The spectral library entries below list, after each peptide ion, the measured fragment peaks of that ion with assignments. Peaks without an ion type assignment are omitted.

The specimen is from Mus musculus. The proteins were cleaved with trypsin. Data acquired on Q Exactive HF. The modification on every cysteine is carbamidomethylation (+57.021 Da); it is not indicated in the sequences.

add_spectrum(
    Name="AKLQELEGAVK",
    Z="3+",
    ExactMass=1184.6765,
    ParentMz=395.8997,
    peak_list={86.097: (100, "immonium L/I"), 84.081: (25, "immonium K-NH3"), 129.102: (24, "y1-H2O"), 72.082: (19, "immonium V"), 84.045: (19, "immonium E-H2O"), 147.113: (13, "y1"), 102.055: (12, "immonium E"), 130.087: (6, "y1-NH3"), 374.240: (6, "y4"), 503.283: (5, "y5"), 246.181: (5, "y2"), 200.139: (5, "b2"), 258.109: (4, "int EGA"), 101.072: (4, "immonium Q"), 485.273: (2, "y5-H2O"), 371.193: (2, "int LQE"), 570.328: (2, "b5"), 295.213: (2, "b3-H2O"), 228.171: (2, "y2-H2O"), 424.257: (2, "b4-NH3"), 240.098: (1, "int EGA-H2O"), 317.219: (1, "y3"), 74.061: (1, "y1++"), 553.300: (1, "b5-NH3")}
)
Estimated probability: 0.99

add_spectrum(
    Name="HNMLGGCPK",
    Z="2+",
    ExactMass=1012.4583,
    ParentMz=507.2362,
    peak_list={110.072: (100, "immonium H"), 70.066: (49, "immonium P"), 129.102: (32, "y1-H2O"), 86.097: (30, "immonium L/I"), 84.081: (28, "immonium K-NH3"), 244.165: (16, "y2"), 252.109: (12, "b2"), 87.056: (11, "immonium N"), 147.113: (10, "y1"), 130.086: (7, "y1-NH3"), 226.155: (7, "y2-H2O"), 133.043: (5, "immonium C(cam)"), 235.082: (5, "b2-NH3"), 171.113: (5, "int LG"), 518.240: (4, "y5"), 143.118: (4, "int LG-CO"), 762.359: (4, "y7"), 365.139: (3, "b3-H2O"), 876.404: (3, "y8"), 383.149: (3, "b3"), 631.324: (3, "y6"), 359.175: (2, "int NML"), 104.053: (2, "immonium M")}
)
Estimated probability: 0.99

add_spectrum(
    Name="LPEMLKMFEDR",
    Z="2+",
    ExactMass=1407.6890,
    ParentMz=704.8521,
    peak_list={86.097: (100, "immonium L/I"), 70.066: (74, "immonium P"), 120.081: (35, "immonium F"), 175.119: (22, "y1"), 84.081: (20, "immonium K-NH3"), 227.103: (17, "int PE"), 84.045: (13, "immonium E-H2O"), 102.055: (12, "immonium E"), 358.142: (9, "int PEM"), 183.149: (8, "a2"), 199.107: (6, "int PE-CO"), 211.144: (6, "b2"), 697.297: (6, "y5"), 290.146: (5, "y2"), 566.255: (5, "y4"), 104.053: (5, "immonium M"), 340.187: (5, "b3"), 471.227: (4, "b4"), 825.390: (3, "y6"), 112.087: (3, "immonium R-NH3"), 158.092: (3, "y1-NH3"), 242.186: (2, "int LK"), 443.233: (2, "a4")}
)
Estimated probability: 0.99